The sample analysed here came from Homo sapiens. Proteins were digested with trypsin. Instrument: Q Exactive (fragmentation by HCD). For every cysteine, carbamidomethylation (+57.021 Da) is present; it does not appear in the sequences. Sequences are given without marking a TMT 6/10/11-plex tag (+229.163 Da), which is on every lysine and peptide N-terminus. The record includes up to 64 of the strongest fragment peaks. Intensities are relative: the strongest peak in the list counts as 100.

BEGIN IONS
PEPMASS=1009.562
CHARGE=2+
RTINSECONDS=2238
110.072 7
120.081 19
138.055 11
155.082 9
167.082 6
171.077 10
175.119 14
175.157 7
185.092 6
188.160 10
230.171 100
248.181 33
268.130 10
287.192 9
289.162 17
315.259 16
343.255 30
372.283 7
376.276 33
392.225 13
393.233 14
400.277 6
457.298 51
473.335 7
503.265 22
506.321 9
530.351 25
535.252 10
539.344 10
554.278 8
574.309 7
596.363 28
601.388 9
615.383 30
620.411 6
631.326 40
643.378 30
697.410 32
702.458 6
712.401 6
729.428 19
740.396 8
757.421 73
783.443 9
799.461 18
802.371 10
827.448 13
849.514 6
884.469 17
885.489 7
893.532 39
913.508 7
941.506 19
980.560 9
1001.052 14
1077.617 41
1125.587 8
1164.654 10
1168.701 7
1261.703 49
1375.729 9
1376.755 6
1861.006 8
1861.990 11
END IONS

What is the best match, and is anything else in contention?
LNWNPSPSPVTGYK
How sure: almost certain, 99%
Close rivals: none found

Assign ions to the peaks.
230.17 tag ion | 757.42 b4 | 457.30 b2 | 1261.70 y10 | 1077.62 y8 | 893.53 y6 | 376.28 y1 | 697.41 y4 | 615.38 a3 | 643.38 b3 | 343.26 b1 | 596.36 y3 | 729.43 a4 | 941.51 b6 | 315.26 a1 | 1001.05 precursor-NH3(2+) | 1164.65 y9 | 539.34 y2 | 980.56 y7 | 740.40 b4-NH3 | 1125.59 b8 | 913.51 a6 | 574.31 y9-NH3(2+) | 167.08 int(PS-H2O) | 185.09 int(PS)

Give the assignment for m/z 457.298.
mz=457.298; ion=b2; description=the first 2 residues (LN), charge 1+

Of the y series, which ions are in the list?
y1, y2, y3, y4, y6, y7, y8, y9 and y10.